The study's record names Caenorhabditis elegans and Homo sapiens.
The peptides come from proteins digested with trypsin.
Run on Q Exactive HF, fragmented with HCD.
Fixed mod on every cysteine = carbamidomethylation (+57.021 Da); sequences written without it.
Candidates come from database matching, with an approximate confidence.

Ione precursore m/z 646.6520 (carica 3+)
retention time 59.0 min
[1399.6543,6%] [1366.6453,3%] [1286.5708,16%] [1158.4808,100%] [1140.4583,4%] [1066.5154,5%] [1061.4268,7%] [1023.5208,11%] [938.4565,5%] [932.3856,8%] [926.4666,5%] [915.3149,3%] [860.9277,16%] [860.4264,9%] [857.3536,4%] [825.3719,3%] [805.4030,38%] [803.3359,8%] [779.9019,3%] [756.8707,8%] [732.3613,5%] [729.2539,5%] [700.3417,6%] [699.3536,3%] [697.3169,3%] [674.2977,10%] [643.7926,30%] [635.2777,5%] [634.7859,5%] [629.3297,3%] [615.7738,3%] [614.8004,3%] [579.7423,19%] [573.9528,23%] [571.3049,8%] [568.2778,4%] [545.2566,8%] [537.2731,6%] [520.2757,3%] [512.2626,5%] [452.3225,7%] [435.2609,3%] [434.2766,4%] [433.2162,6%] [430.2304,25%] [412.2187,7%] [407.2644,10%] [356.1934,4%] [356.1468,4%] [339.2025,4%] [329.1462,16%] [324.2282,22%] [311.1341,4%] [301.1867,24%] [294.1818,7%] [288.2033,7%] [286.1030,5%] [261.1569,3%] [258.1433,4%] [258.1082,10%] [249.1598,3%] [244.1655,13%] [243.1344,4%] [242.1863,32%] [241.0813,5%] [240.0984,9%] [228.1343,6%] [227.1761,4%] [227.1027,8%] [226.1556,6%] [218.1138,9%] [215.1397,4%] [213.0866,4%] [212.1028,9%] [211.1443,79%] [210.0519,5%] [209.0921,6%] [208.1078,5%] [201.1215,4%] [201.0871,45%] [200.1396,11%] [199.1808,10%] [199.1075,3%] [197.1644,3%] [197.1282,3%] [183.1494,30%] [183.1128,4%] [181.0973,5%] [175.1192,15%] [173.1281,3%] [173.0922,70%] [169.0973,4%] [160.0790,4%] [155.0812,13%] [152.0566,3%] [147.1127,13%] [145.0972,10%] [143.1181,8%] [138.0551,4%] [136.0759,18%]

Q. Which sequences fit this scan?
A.
1) AEQPLIKPEEEEDEGPK (prob. 99%)

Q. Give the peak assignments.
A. 1158.48 y10, 211.14 internal PL, 173.09 a2, 201.09 b2, 805.40 y14++, 242.19 internal IK, 183.15 internal PL-CO, 643.79 y11++, 430.23 y4, 301.19 y3, 324.23 internal PLI, 579.74 y10++, 860.93 y15-NH3++, 329.15 b3, 1286.57 y11, 155.08 internal GP, 147.11 y1, 244.17 y2, 674.30 y6, 258.11 internal EQ, 199.18 internal LI-CO, 240.10 internal EQ-H2O, 860.43 y15-H2O++, 803.34 y7, 932.39 y8, 756.87 y13++, 545.26 y5, 227.10 internal PE, 452.32 internal PLIK, 412.22 y4-H2O, 1061.43 y9, 700.34 y12++, 209.09 internal PE-H2O, 537.27 y14+++, 226.16 y2-H2O, 1399.65 y12, 635.28 y11-NH3++, 729.25 internal PEEEED, 634.79 y11-H2O++, 311.13 b3-H2O, 339.20 internal QPL, 1140.46 y10-H2O, 227.18 internal LI, 356.15 internal PEE, 199.11 internal PE-CO